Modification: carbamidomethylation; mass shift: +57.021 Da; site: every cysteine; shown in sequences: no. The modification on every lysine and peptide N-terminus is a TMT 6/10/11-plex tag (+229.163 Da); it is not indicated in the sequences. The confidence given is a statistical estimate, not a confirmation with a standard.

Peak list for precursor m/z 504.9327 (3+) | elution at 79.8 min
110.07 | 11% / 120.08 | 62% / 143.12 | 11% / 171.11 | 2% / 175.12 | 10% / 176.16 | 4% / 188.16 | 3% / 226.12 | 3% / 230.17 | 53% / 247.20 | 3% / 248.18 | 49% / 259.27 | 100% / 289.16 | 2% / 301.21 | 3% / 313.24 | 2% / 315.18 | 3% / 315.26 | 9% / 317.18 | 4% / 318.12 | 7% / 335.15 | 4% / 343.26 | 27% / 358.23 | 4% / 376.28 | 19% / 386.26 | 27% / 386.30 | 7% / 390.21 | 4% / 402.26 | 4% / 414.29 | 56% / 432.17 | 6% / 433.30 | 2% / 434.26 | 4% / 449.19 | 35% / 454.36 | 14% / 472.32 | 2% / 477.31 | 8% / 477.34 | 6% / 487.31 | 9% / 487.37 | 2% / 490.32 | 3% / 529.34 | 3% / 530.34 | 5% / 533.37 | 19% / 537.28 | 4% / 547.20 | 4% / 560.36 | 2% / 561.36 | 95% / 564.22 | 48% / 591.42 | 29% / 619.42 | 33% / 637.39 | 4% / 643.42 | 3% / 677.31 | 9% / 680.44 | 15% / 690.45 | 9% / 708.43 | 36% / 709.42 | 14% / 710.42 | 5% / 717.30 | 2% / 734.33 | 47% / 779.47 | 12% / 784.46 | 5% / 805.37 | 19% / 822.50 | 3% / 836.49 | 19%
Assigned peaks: y1 175.12; y2 335.15; y3 449.19; y4 564.22; y5 677.31; y6 734.33; y7 805.37; b1 343.26; b2 414.29; b3 561.36; b4 708.43; b5 779.47; b6 836.49; y2-NH3 318.12; y3-NH3 432.17; y4-NH3 547.20; y6-NH3 717.30; a1 315.26; a2 386.30; a3 533.37; a4 680.44; int. GI-CO 143.12; int. GI 171.11; imm. F 120.08; intact tag 230.17
Likeliest peptide: LAFFAGIDNCR [0.99]
Elemental formula: C65[13C]4H106N17[15N]O18S; Theoretical neutral mass: 1511.7758 Da; Share of listed intensity explained: 60%; Cleavages seen: 10 of 10; From protein: 3-hydroxyacyl-[acyl-carrier-protein] dehydratase FabZ (fabZ, P94584); Protein's organism: Bacillus subtilis; Measured neutral mass: 1511.776 Da; Order not fixed by the main ion series: none

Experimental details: Sample species: Bacillus subtilis PY79. Sample details: strain: PY79; material: mature spores; extract: high pH reversed-phase peptide fraction; fraction: 8. The sample was digested using trypsin. The instrument in this experiment was Orbitrap Fusion.